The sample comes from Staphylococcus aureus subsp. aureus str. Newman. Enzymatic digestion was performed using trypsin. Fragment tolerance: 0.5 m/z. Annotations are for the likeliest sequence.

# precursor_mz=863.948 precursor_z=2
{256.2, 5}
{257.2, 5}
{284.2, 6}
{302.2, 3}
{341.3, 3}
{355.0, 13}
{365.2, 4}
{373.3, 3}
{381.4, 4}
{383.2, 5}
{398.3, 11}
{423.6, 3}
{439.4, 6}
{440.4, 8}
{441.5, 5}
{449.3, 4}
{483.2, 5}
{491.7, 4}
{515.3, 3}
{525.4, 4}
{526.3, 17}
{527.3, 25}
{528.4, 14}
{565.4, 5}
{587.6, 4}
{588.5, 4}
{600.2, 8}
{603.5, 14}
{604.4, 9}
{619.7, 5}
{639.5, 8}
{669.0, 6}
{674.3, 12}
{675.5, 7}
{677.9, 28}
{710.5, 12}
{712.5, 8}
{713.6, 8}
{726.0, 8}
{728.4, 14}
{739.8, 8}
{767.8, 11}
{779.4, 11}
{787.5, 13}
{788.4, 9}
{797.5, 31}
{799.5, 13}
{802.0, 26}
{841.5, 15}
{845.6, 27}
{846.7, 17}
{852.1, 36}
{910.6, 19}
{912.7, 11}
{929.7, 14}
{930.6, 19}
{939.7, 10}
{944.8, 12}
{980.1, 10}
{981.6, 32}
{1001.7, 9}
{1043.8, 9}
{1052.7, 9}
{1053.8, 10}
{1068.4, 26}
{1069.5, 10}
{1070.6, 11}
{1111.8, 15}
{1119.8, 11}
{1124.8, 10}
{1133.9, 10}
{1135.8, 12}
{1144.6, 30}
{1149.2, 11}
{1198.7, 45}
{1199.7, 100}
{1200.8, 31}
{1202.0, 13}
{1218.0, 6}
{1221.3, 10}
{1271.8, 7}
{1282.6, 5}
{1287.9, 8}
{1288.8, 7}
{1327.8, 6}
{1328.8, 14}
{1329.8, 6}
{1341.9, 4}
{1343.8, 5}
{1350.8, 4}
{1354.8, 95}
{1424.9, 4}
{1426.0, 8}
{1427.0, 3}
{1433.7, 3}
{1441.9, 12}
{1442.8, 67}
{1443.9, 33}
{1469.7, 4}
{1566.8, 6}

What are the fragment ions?
439.4: y3; 526.3: y4; 639.5: y5; 710.5: y6; 797.5: y7; 910.6: y8; 981.6: y9; 1144.6: y10; 1354.8: y12; 677.9: y12^2; 302.2: b3; 373.3: b4; 930.6: b9; 1288.8: b13; 779.4: y7-H2O; 284.2: b3-H2O; 565.4: b6-H2O; 728.4: b7-H2O; 799.5: b8-H2O; 1070.6: b11-H2O

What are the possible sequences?
#1 AETAPLYALSAISYEK (confident)

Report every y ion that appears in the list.
y3, y4, y5, y6, y7, y8, y9, y10 and y12.

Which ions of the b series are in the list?
b3, b4, b9 and b13.